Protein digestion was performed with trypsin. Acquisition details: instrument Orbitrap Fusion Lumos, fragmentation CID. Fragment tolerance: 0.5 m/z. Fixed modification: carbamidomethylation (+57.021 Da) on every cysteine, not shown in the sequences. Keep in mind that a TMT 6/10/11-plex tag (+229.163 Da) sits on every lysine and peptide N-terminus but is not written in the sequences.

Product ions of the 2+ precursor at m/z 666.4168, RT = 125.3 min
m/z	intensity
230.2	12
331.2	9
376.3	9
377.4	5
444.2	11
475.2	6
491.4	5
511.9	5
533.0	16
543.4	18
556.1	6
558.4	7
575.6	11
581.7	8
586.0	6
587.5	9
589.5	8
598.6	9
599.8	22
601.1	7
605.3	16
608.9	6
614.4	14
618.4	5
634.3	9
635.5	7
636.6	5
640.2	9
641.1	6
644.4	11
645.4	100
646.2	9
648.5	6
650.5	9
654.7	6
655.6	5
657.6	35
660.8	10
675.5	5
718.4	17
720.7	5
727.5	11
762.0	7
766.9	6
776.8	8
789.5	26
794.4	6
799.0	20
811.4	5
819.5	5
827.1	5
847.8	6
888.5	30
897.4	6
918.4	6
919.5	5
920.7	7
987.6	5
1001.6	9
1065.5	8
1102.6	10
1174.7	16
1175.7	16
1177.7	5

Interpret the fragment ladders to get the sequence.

The precursor has m/z 666.4168 and charge 2+, which gives a neutral mass of 1330.819 Da.

y ions in order from the C-terminus, measured from water plus a proton (19.018):
y2 491.4: +472.4 = a gap, perhaps D + K(+229.16)
y3 605.3: +113.9 = N
y4 718.4: +113.1 = L/I
y5 789.5: +71.1 = A
y6 888.5: +99.0 = V
y7 1001.6: +113.1 = L/I
From the end of the y ladder to the whole peptide (MH+): 330.2 = T with the terminal +229.16

The b ions, taken from the N-terminus, build up from a proton (1.007):
b1 331.2: +330.2 = T with the terminal +229.16
b2 444.2: +113.0 = L/I
b3 543.4: +99.2 = V
b4 614.4: +71.0 = A
b5 727.5: +113.1 = L/I
From the last b ion to the whole peptide (MH+ - H2O): 586.3 = a stretch of undetermined residues

These singly charged ions give only part of the sequence: TLVALN<472.4>. L is written for L/I.

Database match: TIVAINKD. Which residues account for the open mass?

472.4 Da is K(tmt)D, whose residues add up to 472.285.
Peptide mass: 1330.823 Da (calculated).

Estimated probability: 0.99
Peaks accounted for:
- 657.6: precursor-H2O^2+
- 888.5: y(6)
- 789.5: y(5)
- 599.8: b(7)^2+
- 543.4: b(3)
- 718.4: y(4)
- 605.3: y(3)
- 614.4: b(4)
- 444.2: b(2)
- 727.5: b(5)
- 1001.6: y(7)
- 331.2: b(1)
- 491.4: y(2)